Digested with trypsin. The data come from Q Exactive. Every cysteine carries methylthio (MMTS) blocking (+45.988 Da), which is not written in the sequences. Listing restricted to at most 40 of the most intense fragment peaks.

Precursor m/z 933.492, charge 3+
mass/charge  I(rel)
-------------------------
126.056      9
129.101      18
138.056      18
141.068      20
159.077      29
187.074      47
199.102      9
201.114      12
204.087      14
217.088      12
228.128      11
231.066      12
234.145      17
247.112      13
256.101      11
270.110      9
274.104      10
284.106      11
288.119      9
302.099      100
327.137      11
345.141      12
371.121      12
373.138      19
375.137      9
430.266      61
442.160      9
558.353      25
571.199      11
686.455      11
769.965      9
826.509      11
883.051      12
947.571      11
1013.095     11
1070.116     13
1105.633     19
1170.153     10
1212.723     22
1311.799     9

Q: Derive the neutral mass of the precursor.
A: With 1.00728 as the proton mass, (m/z − 1.00728) × 3 = 2797.454 Da.

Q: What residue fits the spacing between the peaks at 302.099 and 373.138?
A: That is a gap of 71.039, so it matches alanine (A) (residue mass 71.037).

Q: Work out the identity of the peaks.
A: y2 +SK = 234.15; y4 +PV = 430.27; y6 +KK = 686.46; y11 = 1212.72; y12 +V = 1311.80; y14^2 +VQ = 769.97; y15^2 +L = 826.51; y16^2 +L = 883.05; y17^2 +E = 947.57; y18^2 +M = 1013.10; y19^2 +N = 1070.12; y20^2 +A = 1105.63; y21^2 +E = 1170.15; b2 +AD = 187.07; b3 +D = 302.10; b4 +A = 373.14; y1-18 = 129.10; b5-18 = 442.16; b6-18 = 571.20; a2 = 159.08; a3 = 274.10; a4 = 345.14; int ASE-18 = 270.11; int ASE = 288.12

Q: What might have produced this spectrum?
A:
1) ADDASEANMELLVQVGENLLKKPVSK (confidence 99%)

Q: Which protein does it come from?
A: Patatin-03 (Q2MY48), residues 332 to 357; the same sequence is also encoded elsewhere (other genes: 6).